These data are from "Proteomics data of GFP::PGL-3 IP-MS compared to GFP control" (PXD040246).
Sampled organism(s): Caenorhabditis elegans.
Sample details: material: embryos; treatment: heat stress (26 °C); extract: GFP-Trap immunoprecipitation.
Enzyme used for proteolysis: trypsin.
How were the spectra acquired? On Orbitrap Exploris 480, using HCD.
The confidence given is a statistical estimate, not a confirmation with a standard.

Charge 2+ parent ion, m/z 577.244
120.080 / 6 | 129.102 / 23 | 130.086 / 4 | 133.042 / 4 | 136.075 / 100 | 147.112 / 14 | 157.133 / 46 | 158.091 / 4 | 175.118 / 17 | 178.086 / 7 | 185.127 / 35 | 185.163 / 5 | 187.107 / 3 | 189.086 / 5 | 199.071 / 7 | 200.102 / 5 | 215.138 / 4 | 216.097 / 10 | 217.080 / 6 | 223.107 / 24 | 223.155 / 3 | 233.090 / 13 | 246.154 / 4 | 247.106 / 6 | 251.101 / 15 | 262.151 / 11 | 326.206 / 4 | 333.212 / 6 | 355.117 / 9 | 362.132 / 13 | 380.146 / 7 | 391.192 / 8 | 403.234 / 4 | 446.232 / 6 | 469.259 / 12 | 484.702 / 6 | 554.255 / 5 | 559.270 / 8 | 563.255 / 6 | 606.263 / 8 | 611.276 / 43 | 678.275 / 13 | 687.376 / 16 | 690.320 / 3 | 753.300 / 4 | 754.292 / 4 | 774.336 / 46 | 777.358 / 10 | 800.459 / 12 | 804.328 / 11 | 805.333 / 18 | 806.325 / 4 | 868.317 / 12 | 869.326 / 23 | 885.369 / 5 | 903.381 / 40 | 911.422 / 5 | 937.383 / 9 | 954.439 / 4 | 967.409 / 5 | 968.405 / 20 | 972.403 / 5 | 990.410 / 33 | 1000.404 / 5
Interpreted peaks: {"y1": 175.118, "y2": 262.151, "y3": 391.192, "y4": 554.255, "y5": 611.276, "y6": 774.336, "y7": 903.381, "y8": 990.410, "b2": 251.101, "b3": 380.146, "y1-NH3": 158.091, "y7-H2O": 885.369, "y8-H2O": 972.403, "b2-H2O": 233.090, "b3-H2O": 362.132, "a2": 223.107, "int(SE-CO)": 189.086, "int(SE-H2O)": 199.071, "int(SE)": 217.080, "imm. Y": 136.075}
Call: YSEYGYESR
Certainty: 99%
Molecular formula: C51H68N12O19
Matched intensity: 49%
Cleavages seen: 8 of 8
Source protein: RRM domain-containing protein (hrpf-1, Q9BIB7)
Position in protein: 351-359
Precursor neutral mass: 1152.473 Da